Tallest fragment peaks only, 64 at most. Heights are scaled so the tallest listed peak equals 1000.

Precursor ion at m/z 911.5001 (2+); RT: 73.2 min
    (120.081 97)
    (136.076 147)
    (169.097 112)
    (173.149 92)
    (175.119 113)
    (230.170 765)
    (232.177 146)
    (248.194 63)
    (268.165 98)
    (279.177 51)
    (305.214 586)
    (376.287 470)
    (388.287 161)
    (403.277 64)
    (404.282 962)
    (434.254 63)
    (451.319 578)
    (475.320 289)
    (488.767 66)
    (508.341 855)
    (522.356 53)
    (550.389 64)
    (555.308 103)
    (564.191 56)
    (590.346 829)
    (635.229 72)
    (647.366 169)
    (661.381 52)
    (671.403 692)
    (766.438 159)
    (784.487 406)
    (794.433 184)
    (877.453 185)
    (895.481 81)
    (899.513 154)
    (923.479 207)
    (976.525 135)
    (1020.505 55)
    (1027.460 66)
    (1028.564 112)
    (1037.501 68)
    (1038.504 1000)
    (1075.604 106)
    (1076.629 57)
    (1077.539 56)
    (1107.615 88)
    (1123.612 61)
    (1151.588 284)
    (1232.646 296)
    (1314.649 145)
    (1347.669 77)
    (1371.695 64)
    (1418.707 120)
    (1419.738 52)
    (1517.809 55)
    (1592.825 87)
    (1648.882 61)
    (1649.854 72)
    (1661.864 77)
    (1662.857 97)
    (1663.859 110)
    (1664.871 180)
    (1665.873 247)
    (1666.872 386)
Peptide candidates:
#1 [+304.2071]-VADGFEDIYGK[+304.2071] - 99%
Modified residues: a TMTpro tag on the N-terminus and a TMTpro tag on K11
Formula: C71[13C]14H130N14[15N]4O25
Monoisotopic mass: 1820.9806 Da
Share of listed intensity explained: 66%
Backbone bonds with an ion: 10 of 10
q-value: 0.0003
Peak assignments:
y(1) 451.319
y(2) 508.341
y(3) 671.403
y(4) 784.487
y(5) 899.513
y(6) 1028.564
y(8) 1232.646
y(9) 1347.669
y(10) 1418.707
b(1) 404.282
b(2) 475.320
b(3) 590.346
b(4) 647.366
b(5) 794.433
b(6) 923.479
b(7) 1038.504
b(8) 1151.588
b(9) 1314.649
a(1) 376.287
a(5) 766.438
a(6) 895.481
imm. F 120.081
imm. Y 136.076
whole tag 305.214

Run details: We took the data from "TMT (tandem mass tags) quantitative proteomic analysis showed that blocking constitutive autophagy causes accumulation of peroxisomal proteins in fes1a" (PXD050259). The sample was taken from Arabidopsis thaliana. The proteins underwent trypsin digestion. The mass spectrometer used was Q Exactive HF, with HCD as the fragmentation method.